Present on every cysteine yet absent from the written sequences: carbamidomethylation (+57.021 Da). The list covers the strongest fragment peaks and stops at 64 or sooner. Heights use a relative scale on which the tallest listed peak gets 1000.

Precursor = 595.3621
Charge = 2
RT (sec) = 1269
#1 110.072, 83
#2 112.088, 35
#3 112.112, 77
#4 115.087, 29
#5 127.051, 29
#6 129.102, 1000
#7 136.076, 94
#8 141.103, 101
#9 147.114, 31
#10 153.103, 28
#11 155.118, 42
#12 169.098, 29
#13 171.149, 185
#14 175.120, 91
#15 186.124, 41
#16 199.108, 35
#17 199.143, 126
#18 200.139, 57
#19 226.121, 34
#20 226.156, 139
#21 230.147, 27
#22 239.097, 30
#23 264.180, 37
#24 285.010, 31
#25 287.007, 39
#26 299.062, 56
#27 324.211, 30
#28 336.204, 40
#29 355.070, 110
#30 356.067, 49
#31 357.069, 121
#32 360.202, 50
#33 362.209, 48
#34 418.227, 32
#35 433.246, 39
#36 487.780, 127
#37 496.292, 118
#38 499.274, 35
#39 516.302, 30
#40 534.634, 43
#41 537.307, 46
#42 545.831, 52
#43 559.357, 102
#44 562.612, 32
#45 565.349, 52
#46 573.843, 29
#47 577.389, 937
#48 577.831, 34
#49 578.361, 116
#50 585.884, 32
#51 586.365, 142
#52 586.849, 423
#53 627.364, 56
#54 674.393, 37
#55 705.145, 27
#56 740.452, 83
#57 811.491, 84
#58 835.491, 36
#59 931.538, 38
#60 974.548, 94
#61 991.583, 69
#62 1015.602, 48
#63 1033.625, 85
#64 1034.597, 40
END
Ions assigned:
175.120 → y1
360.202 → y3
516.302 → y4
991.583 → y8
496.292 → y8++
545.831 → y9++
199.143 → b2
362.209 → b3
433.246 → b4
1015.602 → b9
499.274 → y4-NH3
627.364 → y5-NH3
740.452 → y6-NH3
811.491 → y7-NH3
974.548 → y8-NH3
487.780 → y8-NH3++
171.149 → a2
586.365 → parent-H2O++
586.849 → parent-NH3++
112.088 → Imm-R-NH3
136.076 → Imm-Y
Top hit: VVYALKRQGR - 99%
Mods: none
Error: +0.4 ppm
Explained intensity: 33%
Bond coverage: 7 of 9
Taxon: Homo sapiens
Precursor neutral mass: 1188.710 Da
Residues whose order the peaks leave open: L5-K6, Q8-G9

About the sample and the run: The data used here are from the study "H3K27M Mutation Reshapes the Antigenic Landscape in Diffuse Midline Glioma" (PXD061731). The sample was prepared from Homo sapiens. Data were acquired on peptides that had not been treated with a protease. Fragmentation was carried out by HCD, with Orbitrap Exploris 480 as the instrument.